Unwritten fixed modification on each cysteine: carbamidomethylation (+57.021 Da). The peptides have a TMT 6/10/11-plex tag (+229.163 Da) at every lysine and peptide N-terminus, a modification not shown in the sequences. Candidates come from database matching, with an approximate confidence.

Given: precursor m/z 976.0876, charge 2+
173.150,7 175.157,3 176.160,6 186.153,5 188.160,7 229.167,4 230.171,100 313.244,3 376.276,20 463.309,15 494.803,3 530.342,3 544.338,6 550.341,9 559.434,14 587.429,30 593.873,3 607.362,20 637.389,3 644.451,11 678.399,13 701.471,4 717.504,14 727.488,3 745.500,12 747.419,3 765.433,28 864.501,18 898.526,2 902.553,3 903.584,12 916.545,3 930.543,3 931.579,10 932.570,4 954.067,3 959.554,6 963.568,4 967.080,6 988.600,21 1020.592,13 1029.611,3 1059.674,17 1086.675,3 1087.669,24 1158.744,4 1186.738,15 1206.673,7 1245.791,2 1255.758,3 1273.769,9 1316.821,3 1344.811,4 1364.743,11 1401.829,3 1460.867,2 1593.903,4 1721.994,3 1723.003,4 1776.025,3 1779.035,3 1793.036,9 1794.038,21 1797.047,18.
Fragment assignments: 376.276 (y1), 463.309 (y2), 550.341 (y3), 607.362 (y4), 678.399 (y5), 765.433 (y6), 864.501 (y7), 963.568 (y8), 1020.592 (y9), 1206.673 (y10), 1364.743 (y12), 587.429 (b1), 644.451 (b2), 745.500 (b3), 931.579 (b4), 988.600 (b5), 1087.669 (b6), 544.338 (b6++), 1186.738 (b7), 593.873 (b7++), 1273.769 (b8), 637.389 (b8++), 1344.811 (b9), 1401.829 (b10), 747.419 (y6-H2O), 727.488 (b3-H2O), 1255.758 (b8-H2O), 559.434 (a1), 717.504 (a3), 903.584 (a4), 1059.674 (a6), 1158.744 (a7), 967.080 (p-H2O++), 230.171 (whole tag)
Best candidate: KGTWGVVSAGSSK, 0.99
Formula: C79[13C]12H150N19[15N]3O24; Monoisotopic mass: 1950.1507 Da; Mass error: +5.1 ppm; Intensity explained: 77%; Cleavages seen: 12 of 12; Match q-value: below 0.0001; Protein: Titin (Ttn, A2ASS6); Protein positions: 19437-19449

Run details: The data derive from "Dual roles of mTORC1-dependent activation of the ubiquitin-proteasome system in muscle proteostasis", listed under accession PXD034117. Sample: Mus musculus. Proteomics of mouse muscle with chronic mTORC1 stimulation through muscle-specific Tsc1 deletion, with or without PKB/Akt stimulation, compared with controls. The study tests how mTORC1 drives ubiquitin-proteasome system stimulation and muscle atrophy. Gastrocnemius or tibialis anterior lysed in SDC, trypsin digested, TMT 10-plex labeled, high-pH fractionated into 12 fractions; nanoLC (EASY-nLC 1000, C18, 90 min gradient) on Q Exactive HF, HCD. Sample conditions: material: skeletal muscle. The peptides come from proteins digested with trypsin. The spectra were recorded on Q Exactive HF.